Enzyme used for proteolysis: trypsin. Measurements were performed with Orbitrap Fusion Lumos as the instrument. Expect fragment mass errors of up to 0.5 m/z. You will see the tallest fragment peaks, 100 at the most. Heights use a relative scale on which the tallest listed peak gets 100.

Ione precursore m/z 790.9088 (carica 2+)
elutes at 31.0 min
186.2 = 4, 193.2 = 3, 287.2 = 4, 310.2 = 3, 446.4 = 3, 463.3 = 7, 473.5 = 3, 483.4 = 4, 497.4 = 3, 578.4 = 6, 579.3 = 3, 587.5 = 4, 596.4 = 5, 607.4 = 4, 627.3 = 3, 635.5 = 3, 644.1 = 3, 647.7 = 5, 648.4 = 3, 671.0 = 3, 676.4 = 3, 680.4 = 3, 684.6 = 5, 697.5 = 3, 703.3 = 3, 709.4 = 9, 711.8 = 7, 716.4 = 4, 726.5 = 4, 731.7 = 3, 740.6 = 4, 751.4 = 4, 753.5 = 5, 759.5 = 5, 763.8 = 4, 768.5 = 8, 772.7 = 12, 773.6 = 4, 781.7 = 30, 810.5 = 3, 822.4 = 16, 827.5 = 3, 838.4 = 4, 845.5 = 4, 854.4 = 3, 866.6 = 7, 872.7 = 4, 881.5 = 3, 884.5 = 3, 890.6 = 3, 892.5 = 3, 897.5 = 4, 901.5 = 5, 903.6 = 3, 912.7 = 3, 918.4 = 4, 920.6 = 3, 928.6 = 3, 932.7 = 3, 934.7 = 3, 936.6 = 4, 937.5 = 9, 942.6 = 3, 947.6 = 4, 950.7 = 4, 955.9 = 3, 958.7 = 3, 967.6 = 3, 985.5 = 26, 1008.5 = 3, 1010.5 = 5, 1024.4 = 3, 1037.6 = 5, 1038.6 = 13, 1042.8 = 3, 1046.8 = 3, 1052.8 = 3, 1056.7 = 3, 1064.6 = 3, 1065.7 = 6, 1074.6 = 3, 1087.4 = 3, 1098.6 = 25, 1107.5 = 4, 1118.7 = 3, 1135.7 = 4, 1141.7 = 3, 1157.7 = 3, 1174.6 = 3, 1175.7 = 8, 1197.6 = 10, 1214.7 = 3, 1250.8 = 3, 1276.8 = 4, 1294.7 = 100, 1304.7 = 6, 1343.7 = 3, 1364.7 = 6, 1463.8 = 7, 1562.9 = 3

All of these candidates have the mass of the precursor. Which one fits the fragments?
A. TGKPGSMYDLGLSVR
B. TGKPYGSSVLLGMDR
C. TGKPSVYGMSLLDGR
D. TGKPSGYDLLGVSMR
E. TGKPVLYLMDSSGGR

E.

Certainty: 0.99
Explained peaks: 463.3 y_5, 709.4 y_7, 822.4 y_8, 985.5 y_9, 1098.6 y_10, 1197.6 y_11, 1294.7 y_12, 287.2 b_3, 483.4 b_5, 596.4 b_6, 759.5 b_7, 872.7 b_8, 1118.7 b_10, 1276.8 y_12-H2O, 781.7 prec-H2O++